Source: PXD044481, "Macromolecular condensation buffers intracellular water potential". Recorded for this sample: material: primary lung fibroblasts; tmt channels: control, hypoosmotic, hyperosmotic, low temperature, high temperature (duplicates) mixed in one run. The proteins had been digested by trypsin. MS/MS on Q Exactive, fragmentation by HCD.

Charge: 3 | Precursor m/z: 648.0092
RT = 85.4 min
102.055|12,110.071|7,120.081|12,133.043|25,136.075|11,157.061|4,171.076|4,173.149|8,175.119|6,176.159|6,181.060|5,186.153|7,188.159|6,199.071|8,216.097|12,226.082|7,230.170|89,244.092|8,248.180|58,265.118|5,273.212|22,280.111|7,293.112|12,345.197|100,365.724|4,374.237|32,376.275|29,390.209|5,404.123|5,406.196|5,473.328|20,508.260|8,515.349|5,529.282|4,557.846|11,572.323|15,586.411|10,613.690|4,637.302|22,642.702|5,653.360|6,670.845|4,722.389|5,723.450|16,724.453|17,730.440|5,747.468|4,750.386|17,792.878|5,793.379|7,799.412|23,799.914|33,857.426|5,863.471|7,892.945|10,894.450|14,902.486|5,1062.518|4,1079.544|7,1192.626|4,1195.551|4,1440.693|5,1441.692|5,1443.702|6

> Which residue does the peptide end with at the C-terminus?
The residue is lysine (K).

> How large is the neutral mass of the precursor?
With 1.00728 as the proton mass, (m/z − 1.00728) × 3 = 1941.006 Da.

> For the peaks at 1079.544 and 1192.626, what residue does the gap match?
With a residue mass of 113.084, leucine or isoleucine (L/I) matches the gap of 113.082.

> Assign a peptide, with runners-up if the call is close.
(tmt)-N(deam)YELLC(cam)GDNTRK(tmt) [very strong]

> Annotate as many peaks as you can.
mz,ion
376.275,y1
747.468,y4
374.237,y4^2+
1079.544,y7
1192.626,y8
653.360,y9^2+
799.412,y11^2+
345.197,b1
508.260,b2
637.302,b3
750.386,b4
863.471,b5
1195.551,b8
515.349,y2-NH3
730.440,y4-NH3
365.724,y4-NH3^2+
902.486,y6-NH3
1062.518,b7-H2O
722.389,a4
406.196,int. YEL
102.055,imm. E
133.043,imm. C(cam)
136.075,imm. Y
230.170,whole tag
799.914,y11^2+ M+1

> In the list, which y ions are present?
y1, y4, y7, y8, y9 and y11.

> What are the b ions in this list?
b1, b2, b3, b4, b5 and b8.

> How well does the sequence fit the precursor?
Computed m/z 648.0083, giving +1.3 ppm error.

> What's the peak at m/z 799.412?
What appears at m/z 799.412 is y11^2+, namely the last 11 residues (YELLCGDNTRK), charge 2+.